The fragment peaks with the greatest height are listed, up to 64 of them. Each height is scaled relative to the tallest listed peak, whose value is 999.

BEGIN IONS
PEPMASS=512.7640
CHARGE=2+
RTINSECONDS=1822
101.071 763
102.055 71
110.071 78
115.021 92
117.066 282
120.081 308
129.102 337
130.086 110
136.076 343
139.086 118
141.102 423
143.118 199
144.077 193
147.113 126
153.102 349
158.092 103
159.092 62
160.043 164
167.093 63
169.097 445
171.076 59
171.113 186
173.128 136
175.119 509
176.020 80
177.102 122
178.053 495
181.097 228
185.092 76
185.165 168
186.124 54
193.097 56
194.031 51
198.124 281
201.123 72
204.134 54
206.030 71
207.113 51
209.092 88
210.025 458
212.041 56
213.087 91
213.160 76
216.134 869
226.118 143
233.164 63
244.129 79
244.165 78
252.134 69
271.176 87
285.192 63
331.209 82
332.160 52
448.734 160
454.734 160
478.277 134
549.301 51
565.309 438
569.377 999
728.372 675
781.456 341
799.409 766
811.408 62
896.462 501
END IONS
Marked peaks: y1 +R = 175.119, y3 +GV = 331.209, y4 +F = 478.277, y5 +S = 565.309, y6 +Y = 728.372, y7 +A = 799.409, y8 +P = 896.462, y8^2 = 448.734, b2 +[Carbamidomethyl]-AP = 226.118, y1-NH3 = 158.092, a1 = 101.071, a2 = 198.124, int PAY = 332.160, imm. F = 120.081, imm. Y = 136.076
Proposed peptide: [Carbamidomethyl]-APAYSFGVR
Match confidence: medium
Measured neutral mass: 1023.513 Da

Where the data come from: The sample was prepared from Macrostomum lignano. Conditions of this sample: strain: DV1; material: adhesive footprints. Enzymatic digestion was performed using trypsin. Fragment spectra were generated by HCD and measured on Q Exactive.